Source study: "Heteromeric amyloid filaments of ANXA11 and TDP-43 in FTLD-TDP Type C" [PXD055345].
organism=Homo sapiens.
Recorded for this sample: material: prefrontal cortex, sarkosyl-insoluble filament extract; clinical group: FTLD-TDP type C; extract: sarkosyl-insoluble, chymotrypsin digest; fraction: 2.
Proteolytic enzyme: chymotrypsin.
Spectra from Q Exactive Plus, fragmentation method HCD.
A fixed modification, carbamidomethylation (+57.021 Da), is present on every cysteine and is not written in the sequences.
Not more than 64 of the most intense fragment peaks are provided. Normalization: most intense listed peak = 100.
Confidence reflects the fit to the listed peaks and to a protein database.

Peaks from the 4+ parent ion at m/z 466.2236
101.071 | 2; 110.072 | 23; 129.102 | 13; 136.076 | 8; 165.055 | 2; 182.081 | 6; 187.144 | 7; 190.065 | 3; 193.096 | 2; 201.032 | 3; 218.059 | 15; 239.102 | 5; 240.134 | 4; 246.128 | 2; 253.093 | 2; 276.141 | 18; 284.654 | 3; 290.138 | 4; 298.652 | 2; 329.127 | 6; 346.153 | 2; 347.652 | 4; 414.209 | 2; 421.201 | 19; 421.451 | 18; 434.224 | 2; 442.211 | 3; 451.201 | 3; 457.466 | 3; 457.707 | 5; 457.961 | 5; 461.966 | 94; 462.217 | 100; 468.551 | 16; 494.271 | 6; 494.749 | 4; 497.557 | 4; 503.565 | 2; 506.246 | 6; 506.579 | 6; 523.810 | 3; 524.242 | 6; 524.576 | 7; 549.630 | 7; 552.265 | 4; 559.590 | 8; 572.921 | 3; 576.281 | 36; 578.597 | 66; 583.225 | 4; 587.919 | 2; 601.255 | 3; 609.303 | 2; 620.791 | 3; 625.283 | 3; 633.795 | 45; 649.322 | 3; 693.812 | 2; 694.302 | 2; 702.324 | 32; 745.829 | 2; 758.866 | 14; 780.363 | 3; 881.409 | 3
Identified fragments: {"462.217": "parent-NH3^4 M+1", "461.966": "parent-NH3^4", "578.597": "y15^3", "633.795": "y11^2", "576.281": "y10^2", "702.324": "y12^2", "110.072": "immonium H", "468.551": "y12^3", "218.059": "internal GC", "758.866": "y13^2", "136.076": "immonium Y", "559.590": "y14^3", "182.081": "y1", "506.579": "y13^3 M+1", "494.271": "y4", "506.246": "y13^3", "329.127": "b3-NH3", "239.102": "y2", "347.652": "b6-NH3^2", "290.138": "b5-NH3^2", "625.283": "y11-NH3^2", "442.211": "b4-NH3", "780.363": "y7", "881.409": "y8", "190.065": "internal GC-CO", "694.302": "b6-NH3", "693.812": "y12-NH3^2", "609.303": "y5", "346.153": "b3", "253.093": "internal HD", "298.652": "b5^2"}
Top hit: KGCIHDNRTGNDRVGY [very strong]
Modified residues: only the fixed ones
Monoisotopic mass: 1860.8649 Da
Mass error: +0.2 ppm
Bonds covered: 12 of 15
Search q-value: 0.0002
From protein: Caskin-1 (CASKIN1, Q8WXD9)
Species: Homo sapiens
Observed mass: 1860.865 Da